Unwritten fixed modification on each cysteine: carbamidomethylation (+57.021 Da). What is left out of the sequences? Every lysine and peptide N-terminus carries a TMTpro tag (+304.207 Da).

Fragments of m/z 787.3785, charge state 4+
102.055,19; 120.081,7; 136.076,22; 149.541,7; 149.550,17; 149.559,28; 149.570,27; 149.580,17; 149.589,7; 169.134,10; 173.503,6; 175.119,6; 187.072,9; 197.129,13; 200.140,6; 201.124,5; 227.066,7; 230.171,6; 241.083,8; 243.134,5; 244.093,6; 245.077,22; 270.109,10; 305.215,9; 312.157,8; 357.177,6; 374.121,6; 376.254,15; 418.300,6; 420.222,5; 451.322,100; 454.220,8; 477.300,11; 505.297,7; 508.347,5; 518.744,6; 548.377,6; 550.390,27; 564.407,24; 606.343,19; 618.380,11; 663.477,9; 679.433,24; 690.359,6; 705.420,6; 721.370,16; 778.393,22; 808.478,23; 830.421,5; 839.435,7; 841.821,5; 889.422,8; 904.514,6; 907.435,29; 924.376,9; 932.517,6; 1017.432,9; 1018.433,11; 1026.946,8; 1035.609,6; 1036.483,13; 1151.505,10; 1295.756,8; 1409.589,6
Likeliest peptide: ATEDGEEDEEMIESIENLEDLK [0.99]
Modified residues: only the fixed ones | Chemical formula: C119[13C]14H214N26[15N]4O54S | Theoretical neutral mass: 3145.4993 Da | Precursor mass error: -4.6 ppm | Intensity explained: 52% | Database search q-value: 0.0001 | From protein: DNA replication licensing factor MCM2 (Mcm2, P97310) | Protein's organism: Mus musculus
Peak labels:
102.055,19 imm(E); 120.081,7 n/a; 136.076,22 n/a; 149.541,7 n/a; 149.550,17 n/a; 149.559,28 n/a; 149.570,27 n/a; 149.580,17 n/a; 149.589,7 n/a; 169.134,10 n/a; 173.503,6 n/a; 175.119,6 n/a; 187.072,9 internal GE; 197.129,13 n/a; 200.140,6 n/a; 201.124,5 internal SI; 227.066,7 internal ED-H2O; 230.171,6 n/a; 241.083,8 n/a; 243.134,5 internal IE; 244.093,6 internal EN; 245.077,22 internal ED; 270.109,10 n/a; 305.215,9 whole tag; 312.157,8 n/a; 357.177,6 internal IEN; 374.121,6 internal EED; 376.254,15 b1; 418.300,6 n/a; 420.222,5 n/a; 451.322,100 y1; 454.220,8 n/a; 477.300,11 b2; 505.297,7 n/a; 508.347,5 n/a; 518.744,6 n/a; 548.377,6 n/a; 550.390,27 n/a; 564.407,24 y2; 606.343,19 b3; 618.380,11 n/a; 663.477,9 n/a; 679.433,24 y3; 690.359,6 n/a; 705.420,6 n/a; 721.370,16 b4; 778.393,22 b5; 808.478,23 y4; 830.421,5 n/a; 839.435,7 n/a; 841.821,5 n/a; 889.422,8 b6-H2O; 904.514,6 n/a; 907.435,29 b6; 924.376,9 n/a; 932.517,6 n/a; 1017.432,9 n/a; 1018.433,11 n/a; 1026.946,8 n/a; 1035.609,6 y6; 1036.483,13 b7; 1151.505,10 b8; 1295.756,8 n/a; 1409.589,6 b10

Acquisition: Organism(s): Mus musculus. The digestion used trypsin. Instrument used: Orbitrap Fusion. Fragmentation used: HCD.